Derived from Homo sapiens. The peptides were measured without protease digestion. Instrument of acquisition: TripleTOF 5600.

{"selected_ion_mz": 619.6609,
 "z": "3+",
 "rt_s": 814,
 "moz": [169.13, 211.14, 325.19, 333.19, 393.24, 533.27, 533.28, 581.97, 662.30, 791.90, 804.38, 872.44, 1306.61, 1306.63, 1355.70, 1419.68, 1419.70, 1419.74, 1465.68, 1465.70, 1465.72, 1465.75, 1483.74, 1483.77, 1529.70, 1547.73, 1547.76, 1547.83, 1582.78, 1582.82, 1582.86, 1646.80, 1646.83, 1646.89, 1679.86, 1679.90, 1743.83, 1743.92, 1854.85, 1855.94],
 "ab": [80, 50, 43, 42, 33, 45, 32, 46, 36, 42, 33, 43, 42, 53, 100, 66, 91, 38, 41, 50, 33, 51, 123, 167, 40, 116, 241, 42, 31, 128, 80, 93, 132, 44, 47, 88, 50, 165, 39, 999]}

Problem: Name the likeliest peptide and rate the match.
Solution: LPVQLQRAM[Oxidation]AAEAEASR
Assignment confidence: high, 99%

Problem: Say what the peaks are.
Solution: 333.19 [y3], 533.27 [y5], 662.30 [y6], 804.38 [y8], 1306.61 [y12], 1419.70 [y13], 1547.76 [y14], 1646.83 [y15], 872.44 [y16(2+)], 211.14 [b2], 1355.70 [y13-CH4SO], 1483.77 [y14-CH4SO], 1582.82 [y15-CH4SO], 325.19 [int. PVQ]